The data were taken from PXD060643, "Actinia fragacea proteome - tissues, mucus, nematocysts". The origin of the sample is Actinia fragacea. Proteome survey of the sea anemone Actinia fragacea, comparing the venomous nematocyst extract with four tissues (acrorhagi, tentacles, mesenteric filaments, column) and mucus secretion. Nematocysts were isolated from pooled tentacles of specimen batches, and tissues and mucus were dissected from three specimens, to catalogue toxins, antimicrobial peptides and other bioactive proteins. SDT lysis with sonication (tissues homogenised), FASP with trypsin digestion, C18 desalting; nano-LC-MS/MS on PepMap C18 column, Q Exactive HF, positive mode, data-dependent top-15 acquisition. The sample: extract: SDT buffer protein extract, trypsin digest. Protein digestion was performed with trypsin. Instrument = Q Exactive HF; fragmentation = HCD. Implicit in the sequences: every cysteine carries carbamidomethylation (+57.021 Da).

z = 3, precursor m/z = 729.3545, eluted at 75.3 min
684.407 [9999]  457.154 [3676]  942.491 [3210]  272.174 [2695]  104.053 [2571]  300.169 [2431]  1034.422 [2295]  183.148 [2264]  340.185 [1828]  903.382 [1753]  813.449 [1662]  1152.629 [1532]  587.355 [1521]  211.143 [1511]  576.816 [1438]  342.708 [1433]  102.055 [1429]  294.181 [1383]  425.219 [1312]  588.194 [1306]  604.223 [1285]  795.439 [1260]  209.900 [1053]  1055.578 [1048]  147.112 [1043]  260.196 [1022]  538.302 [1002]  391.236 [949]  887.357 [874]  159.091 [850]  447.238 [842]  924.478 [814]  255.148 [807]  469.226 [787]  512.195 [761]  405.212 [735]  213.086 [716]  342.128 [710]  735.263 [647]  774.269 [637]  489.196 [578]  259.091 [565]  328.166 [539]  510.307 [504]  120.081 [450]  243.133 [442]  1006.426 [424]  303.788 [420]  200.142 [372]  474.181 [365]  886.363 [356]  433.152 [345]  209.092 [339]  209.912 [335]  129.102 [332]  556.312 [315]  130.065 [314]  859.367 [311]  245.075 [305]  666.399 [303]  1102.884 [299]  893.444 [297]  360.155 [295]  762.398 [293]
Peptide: WLFPDEDMPLEEPPVMIK
Conf.: confident, 99%
Other candidates: nothing close
PTMs: none
Theoretical neutral mass: 2185.0476 Da
Bonds covered: 12 of 17
Residues whose order the peaks leave open: W1-L2, P4-D7, P14-V15
Assigned peaks:
  684.407 y6
  457.154 internal-PDED
  942.491 y8
  272.174 a2
  104.053 imm. M
  300.169 b2
  1034.422 b8
  183.148 internal-PL-CO
  340.185 internal-PLE
  903.382 b7
  813.449 y7
  1152.629 y10
  587.355 y5
  211.143 internal-PL
  576.816 y10^2
  342.708 y6^2
  102.055 imm. E
  294.181 y5^2
  425.219 internal-PPVM
  588.194 internal-PDEDM
  795.439 y7-H2O
  1055.578 y9
  147.112 y1
  260.196 y2
  538.302 internal-PPVMI
  391.236 y3
  159.091 imm. W
  447.238 b3
  924.478 y8-H2O
  469.226 internal-PLEE
  213.086 internal-PD
  342.128 internal-PDE
  489.196 internal-FPDE
  259.091 internal-EE
  328.166 internal-PVM
  120.081 imm. F
  243.133 internal-LE
  1006.426 a8
  129.102 y1-H2O
  245.075 internal-DE
  360.155 internal-FPD